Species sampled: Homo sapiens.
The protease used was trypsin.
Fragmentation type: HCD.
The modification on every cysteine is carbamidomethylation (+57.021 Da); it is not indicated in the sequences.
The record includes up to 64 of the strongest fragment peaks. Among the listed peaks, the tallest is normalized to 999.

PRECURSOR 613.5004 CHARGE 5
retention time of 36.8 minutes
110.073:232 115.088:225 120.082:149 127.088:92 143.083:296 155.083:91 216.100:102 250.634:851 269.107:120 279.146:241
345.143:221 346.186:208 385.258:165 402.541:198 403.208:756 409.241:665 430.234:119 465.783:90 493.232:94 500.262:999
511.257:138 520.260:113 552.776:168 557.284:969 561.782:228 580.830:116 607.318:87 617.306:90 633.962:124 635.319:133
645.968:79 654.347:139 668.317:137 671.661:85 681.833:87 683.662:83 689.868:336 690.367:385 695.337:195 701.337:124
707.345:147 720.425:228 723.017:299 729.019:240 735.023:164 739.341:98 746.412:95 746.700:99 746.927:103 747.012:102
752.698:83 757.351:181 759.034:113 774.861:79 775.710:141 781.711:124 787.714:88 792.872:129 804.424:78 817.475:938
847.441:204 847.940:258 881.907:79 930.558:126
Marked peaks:
| m/z | ion |
|---|---|
| 346.186 | y4+ |
| 403.208 | y5+ |
| 500.262 | y6+ |
| 250.634 | y6++ |
| 557.284 | y7+ |
| 279.146 | y7++ |
| 269.107 | b2+ |
| 511.257 | b11++ |
| 561.782 | b12++ |
| 635.319 | b13++ |
| 757.351 | b15++ |
| 792.872 | b16++ |
| 645.968 | b19+++ |
| 683.662 | b20+++ |
| 707.345 | b21+++ |
| 668.317 | y8-NH3+ |
| 681.833 | y15-H2O++ |
| 552.776 | b12-H2O++ |
| 127.088 | int(GP-CO) |
| 155.083 | int(GP) |
| 216.100 | int(SQ) |
| 110.073 | imm H |
| 120.082 | imm F |
Matches:
1. HMLRPAGGGGSTFEDAVDHLATASQGPGGGGR, 90%
PTMs: none
Elemental formula: C127H199N43O44S
Calculated mass: 3062.4377 Da
Bonds covered: 13 of 31
Source protein: TBC1 domain family member 25 (TBC1D25, Q3MII6)
Location: 469-500
Organism: Homo sapiens
Observed mass: 3062.466 Da
Residues whose order the peaks leave open: H1-M2, L3-S11, E14-D15, V17-H19, T22-Q25, G29-R32